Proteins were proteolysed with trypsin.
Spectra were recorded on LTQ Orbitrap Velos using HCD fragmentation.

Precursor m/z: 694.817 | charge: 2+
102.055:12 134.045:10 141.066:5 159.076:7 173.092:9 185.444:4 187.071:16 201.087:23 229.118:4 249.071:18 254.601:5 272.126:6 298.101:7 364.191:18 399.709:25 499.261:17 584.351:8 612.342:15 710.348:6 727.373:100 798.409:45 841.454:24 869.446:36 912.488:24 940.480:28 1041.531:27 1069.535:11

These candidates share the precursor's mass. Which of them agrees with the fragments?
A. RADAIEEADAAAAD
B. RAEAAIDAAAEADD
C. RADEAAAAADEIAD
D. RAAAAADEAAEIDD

Choice B, RAEAAIDAAAEADD. How many b and y ions match? 1 for A, 11 for B, 1 for C and 2 for D.

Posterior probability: 0.99
Marked peaks:
- 134.045: y1
- 249.071: y2
- 499.261: b5
- 612.342: b6
- 727.373: b7
- 364.191: b7 2+
- 798.409: b8
- 399.709: b8 2+
- 869.446: b9
- 940.480: b10
- 1069.535: b11
- 710.348: b7-NH3
- 584.351: a6
- 841.454: a9
- 912.488: a10
- 1041.531: a11
- 159.076: int. DA-CO
- 173.092: int. AE-CO
- 187.071: int. DA
- 201.087: int. AE
- 229.118: int. ID
- 272.126: int. AEA
- 102.055: Imm-E